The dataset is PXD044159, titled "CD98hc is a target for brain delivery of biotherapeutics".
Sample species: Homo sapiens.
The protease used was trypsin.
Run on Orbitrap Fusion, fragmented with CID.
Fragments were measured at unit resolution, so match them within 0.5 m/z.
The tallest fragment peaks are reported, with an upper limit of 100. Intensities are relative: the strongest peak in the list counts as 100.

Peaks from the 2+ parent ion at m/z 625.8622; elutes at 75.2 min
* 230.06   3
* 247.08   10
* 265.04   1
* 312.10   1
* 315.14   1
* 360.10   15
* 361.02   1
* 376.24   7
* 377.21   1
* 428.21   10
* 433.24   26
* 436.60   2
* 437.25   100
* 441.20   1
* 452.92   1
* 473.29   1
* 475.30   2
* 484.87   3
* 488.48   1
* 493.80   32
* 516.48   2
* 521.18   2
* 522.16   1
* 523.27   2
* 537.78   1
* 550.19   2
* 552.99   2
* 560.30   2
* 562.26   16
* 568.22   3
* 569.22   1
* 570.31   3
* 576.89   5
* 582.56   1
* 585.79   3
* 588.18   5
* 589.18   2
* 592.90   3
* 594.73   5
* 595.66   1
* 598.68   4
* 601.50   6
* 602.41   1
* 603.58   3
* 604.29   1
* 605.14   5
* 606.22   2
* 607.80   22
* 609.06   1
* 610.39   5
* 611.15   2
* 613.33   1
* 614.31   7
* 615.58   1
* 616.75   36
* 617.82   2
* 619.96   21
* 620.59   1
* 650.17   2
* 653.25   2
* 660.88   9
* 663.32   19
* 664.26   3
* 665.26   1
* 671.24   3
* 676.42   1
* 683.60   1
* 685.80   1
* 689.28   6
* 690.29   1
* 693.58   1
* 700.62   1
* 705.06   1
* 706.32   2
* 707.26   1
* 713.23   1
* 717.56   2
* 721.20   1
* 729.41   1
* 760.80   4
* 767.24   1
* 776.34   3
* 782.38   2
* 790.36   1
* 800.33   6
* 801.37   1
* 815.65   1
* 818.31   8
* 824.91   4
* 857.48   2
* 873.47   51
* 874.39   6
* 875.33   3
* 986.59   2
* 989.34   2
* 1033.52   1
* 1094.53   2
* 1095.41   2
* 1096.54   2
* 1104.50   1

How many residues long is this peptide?
It contains 9 residues.

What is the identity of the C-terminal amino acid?
Lysine (K).

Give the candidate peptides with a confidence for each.
1) YTLPLTEGK[+229.1629], probability 99%

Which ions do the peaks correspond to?
247.08 [b2-H2O], 360.10 [b3-H2O], 361.02 [b3-H2O+i], 376.24 [y1], 377.21 [y1+i], 428.21 [y6-H2O^2], 433.24 [y2], 437.25 [y6^2], 475.30 [b4], 493.80 [y7^2], 560.30 [a5], 562.26 [y3], 570.31 [b5-H2O], 588.18 [b5], 589.18 [b5+i], 616.75 [p-H2O^2], 663.32 [y4], 664.26 [y4+i], 671.24 [b6-H2O], 689.28 [b6], 690.29 [b6+i], 776.34 [y5], 800.33 [b7-H2O], 801.37 [b7-H2O+i], 818.31 [b7], 857.48 [b8-H2O], 873.47 [y6], 874.39 [y6+i], 986.59 [y7]

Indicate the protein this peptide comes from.
Myoferlin (MYOF, Q9NZM1), residues 704 to 712.

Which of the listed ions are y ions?
y1, y2, y3, y4, y5, y6 and y7.

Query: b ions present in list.
b4, b5, b6 and b7.

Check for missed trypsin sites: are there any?
No site was missed.